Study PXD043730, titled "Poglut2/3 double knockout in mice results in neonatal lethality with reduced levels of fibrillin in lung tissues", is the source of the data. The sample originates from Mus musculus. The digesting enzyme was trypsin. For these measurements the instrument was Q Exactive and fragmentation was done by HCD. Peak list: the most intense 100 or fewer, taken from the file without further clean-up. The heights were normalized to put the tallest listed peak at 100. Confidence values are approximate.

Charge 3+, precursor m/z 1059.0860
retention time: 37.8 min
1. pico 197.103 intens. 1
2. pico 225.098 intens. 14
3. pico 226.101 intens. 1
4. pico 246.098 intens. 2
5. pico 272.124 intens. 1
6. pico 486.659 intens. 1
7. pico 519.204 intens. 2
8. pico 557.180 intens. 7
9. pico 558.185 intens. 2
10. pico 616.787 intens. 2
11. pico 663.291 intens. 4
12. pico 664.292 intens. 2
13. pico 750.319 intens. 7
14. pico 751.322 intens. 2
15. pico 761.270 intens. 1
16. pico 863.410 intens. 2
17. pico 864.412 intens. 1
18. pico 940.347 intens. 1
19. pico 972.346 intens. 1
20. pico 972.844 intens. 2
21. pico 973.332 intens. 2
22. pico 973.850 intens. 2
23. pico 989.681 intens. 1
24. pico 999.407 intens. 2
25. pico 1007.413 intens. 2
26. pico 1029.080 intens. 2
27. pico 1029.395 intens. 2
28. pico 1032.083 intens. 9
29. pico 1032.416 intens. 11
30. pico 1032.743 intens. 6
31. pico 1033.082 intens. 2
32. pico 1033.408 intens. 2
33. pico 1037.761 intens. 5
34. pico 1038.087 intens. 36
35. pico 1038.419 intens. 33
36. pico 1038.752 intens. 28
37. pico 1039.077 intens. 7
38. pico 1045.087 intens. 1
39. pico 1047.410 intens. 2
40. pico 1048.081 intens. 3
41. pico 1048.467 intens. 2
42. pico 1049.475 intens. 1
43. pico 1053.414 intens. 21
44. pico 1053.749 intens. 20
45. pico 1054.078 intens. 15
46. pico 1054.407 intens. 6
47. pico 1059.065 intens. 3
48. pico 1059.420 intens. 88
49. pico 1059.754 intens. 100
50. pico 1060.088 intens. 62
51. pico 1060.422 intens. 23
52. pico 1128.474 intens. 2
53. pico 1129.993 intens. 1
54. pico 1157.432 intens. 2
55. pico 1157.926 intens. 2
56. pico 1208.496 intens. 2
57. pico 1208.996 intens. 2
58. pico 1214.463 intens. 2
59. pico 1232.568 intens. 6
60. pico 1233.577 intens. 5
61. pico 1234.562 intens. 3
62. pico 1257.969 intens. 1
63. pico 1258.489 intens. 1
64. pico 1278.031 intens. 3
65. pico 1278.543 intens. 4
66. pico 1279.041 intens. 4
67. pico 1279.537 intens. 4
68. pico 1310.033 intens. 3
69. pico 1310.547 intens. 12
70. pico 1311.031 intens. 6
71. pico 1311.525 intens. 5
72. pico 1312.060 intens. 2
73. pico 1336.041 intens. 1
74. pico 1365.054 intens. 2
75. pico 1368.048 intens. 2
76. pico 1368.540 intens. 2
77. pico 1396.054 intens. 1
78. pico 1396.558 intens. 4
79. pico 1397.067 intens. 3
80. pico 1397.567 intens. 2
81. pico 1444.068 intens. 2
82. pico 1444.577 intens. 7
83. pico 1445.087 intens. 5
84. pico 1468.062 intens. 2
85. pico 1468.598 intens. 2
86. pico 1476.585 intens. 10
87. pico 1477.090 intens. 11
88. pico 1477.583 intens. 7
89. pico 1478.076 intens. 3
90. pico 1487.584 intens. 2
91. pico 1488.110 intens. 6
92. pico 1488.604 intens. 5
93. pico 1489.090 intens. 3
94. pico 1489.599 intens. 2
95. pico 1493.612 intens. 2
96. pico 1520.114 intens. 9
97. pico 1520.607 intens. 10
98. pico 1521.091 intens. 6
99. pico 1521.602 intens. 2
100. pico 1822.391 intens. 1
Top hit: HSC[+57.0215]GDGFC[+57.0215]SRPNM[+15.9949]C[+57.0215]TC[+57.0215]PSGQISPSC[+57.0215]GSR (confidence 0.90)
Monoisotopic mass: 3174.2253 Da
Precursor error: +3.4 ppm
Share of listed intensity explained: 21%
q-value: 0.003
Source protein: Fibrillin-1 (Fbn1, Q61554)
Residues: 87-114
Taxon: Mus musculus
Stretches of unproven order: H1-S2, G4-D5, G6-F7, C8-C16, P17-S18, G19-Q20, P23-R28
Peaks accounted for:
y6 663.291
y7 750.319
y8 863.410
y10 1048.467
y12 1232.568
y12^2 616.787
y23^2 1310.033
y25^2 1396.054
b2 225.098
b5 557.180
b7 761.270
b16^2 972.346
y23-64^2 1278.031
a2 197.103
p-17^3 1053.414
SPS internal 272.124
b2 iso1 226.101
b5 iso1 558.185
y6 iso1 664.292
y7 iso1 751.322
y8 iso1 864.412
b16^2 iso1 972.844
y10 iso1 1049.475
p-17^3 iso1 1053.749
p-17^3 iso2 1054.078
p-17^3 iso3 1054.407
y12 iso1 1233.577
y23-64^2 iso1 1278.543
y23-64^2 iso2 1279.041
y23-64^2 iso3 1279.537
y25^2 iso1 1396.558
y25^2 iso2 1397.067
y25^2 iso3 1397.567